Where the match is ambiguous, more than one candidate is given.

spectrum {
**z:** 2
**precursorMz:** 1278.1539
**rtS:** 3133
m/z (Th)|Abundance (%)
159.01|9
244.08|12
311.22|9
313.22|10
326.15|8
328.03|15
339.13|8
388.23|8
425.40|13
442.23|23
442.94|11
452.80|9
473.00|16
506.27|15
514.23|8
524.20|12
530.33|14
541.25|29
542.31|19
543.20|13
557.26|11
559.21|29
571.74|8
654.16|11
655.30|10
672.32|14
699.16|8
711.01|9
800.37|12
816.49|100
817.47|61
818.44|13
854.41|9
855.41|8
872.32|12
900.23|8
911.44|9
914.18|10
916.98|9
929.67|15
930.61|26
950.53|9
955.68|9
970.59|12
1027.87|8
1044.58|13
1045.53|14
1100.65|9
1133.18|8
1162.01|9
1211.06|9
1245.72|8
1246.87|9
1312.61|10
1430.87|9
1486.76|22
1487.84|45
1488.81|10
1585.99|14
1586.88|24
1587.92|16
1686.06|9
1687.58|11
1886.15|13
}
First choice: NEESVIQAVVGNATVDIPNVMVEK
Conf.: highly likely
Formula: C109H183N29O39S
Calculated monoisotopic mass: 2554.2949 Da
Backbone bonds with an ion: 10 of 23
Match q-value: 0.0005
Measured neutral mass: 2554.293 Da
Specificity: one end was not made by the enzyme
Identified fragments:
  816.49 y7
  817.47 y7 isotope
  541.25 b5-H2O
  559.21 b5
  442.23 b4-H2O
  1486.76 y14
  506.27 y4
  929.67 y8
  1585.99 y15
  672.32 b6
  1044.58 y9
  244.08 b2
  800.37 b7
  970.59 b9
  911.44 y8-H2O
  854.41 b8-NH3

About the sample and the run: Recorded for this sample: organism: Ruminiclostridium cellulolyticum + Desulfovibrio vulgaris + Methanospirillum hungatei + Methanosaeta concilii; strain: H10 + Hildenborough + JF-1 + GP6; material: cells (quad-culture cell pellet); medium: modified VM medium with 10 g/L cellulose. Proteolysis was carried out with trypsin. The instrument was LTQ Orbitrap Elite, and the fragmentation method was HCD. The fragment scans are low resolution (about ±0.5 m/z).